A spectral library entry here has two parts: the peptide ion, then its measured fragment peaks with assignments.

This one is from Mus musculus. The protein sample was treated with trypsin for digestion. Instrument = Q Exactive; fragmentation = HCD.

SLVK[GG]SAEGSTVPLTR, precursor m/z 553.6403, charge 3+
120.080 -> 32
129.102 -> 39
130.086 -> 11
131.081 -> 12
136.075 -> 43
141.102 -> 12
147.112 -> 11
166.084 -> 26
173.128 -> 494 "a2"
175.119 -> 78 "y1"
183.149 -> 25
194.079 -> 15
197.129 -> 13 "internal-VP"
201.123 -> 246 "b2"
210.088 -> 12
215.138 -> 11 "internal-LT"
225.098 -> 28
243.655 -> 202 "y4++"
253.130 -> 11
255.171 -> 12
259.140 -> 14 "y2-NH3"
271.140 -> 86
276.167 -> 42 "y2"
300.192 -> 16 "b3"
342.213 -> 31 "internal-VK[GG]"
367.135 -> 12
371.240 -> 31 "y3-H2O"
385.254 -> 12
389.250 -> 57 "y3"
401.214 -> 29 "internal-K[GG]SA"
442.275 -> 39
469.279 -> 47 "y4-NH3"
486.303 -> 999 "y4"
519.762 -> 12
528.771 -> 10 "b10-H2O++"
530.253 -> 32 "internal-K[GG]SAE"
542.331 -> 13 "b4"
555.363 -> 33
559.251 -> 37
585.372 -> 74 "y5"
629.329 -> 16
680.362 -> 36 "y12++"
686.423 -> 76 "y6"
700.397 -> 14 "b6"
720.893 -> 12 "y13-H2O++"
729.897 -> 28 "y13++"
757.341 -> 26
759.426 -> 13
773.442 -> 31
775.365 -> 12
810.420 -> 11
829.440 -> 34 "b7"
830.472 -> 112 "y8"
838.408 -> 13
856.414 -> 29
874.422 -> 11
886.465 -> 30 "b8"
955.473 -> 11
959.512 -> 40 "y9"
1030.543 -> 31 "y10"
1038.514 -> 32
1056.530 -> 44 "b10-H2O"
1074.540 -> 28 "b10"
1117.583 -> 101 "y11"
Certainty: near certain, 99%